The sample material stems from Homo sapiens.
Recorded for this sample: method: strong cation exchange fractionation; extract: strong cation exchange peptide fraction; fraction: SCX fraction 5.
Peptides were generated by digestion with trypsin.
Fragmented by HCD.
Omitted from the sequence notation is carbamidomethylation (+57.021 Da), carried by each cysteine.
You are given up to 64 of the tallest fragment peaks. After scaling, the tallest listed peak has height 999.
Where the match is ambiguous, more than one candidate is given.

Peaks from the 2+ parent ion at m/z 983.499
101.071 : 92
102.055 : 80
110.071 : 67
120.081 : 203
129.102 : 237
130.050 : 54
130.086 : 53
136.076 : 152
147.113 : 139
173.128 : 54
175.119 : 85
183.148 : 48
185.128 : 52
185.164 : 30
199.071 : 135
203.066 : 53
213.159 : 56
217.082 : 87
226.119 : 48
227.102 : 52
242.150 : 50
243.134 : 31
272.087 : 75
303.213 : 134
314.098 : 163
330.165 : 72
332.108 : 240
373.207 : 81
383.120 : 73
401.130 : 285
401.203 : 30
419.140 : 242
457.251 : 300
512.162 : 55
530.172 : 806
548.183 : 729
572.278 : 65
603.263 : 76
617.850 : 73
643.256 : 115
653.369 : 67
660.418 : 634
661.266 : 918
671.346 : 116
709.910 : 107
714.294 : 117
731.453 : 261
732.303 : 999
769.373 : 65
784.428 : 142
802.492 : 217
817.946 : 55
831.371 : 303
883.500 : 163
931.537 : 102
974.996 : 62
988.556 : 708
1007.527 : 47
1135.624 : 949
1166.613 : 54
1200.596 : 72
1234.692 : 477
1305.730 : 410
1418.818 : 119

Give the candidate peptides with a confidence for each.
{"[Acetyl]-SSDSELAVFGEAAPFLRK": "99%"}

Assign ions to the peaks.
a1+ 102.055, immonium F 120.081, y1-H2O+ 129.102, b1+ 130.050, y1-NH3+ 130.086, y1+ 147.113, internal-LA 185.128, b2-H2O+ 199.071, internal-SD 203.066, b2+ 217.082, internal-EL 243.134, y2+ 303.213, b3-H2O+ 314.098, internal-SEL 330.165, b3+ 332.108, b4-H2O+ 401.130, internal-SELA 401.203, b4+ 419.140, b5-H2O+ 530.172, b5+ 548.183, y11++ 617.850, b6-H2O+ 643.256, y12++ 653.369, y5+ 660.418, b6+ 661.266, y13++ 709.910, b7-H2O+ 714.294, y6+ 731.453, b7+ 732.303, y7+ 802.492, y15++ 817.946, b8+ 831.371, y8+ 931.537, y9+ 988.556, y10+ 1135.624, y11+ 1234.692, y12+ 1305.730, y13+ 1418.818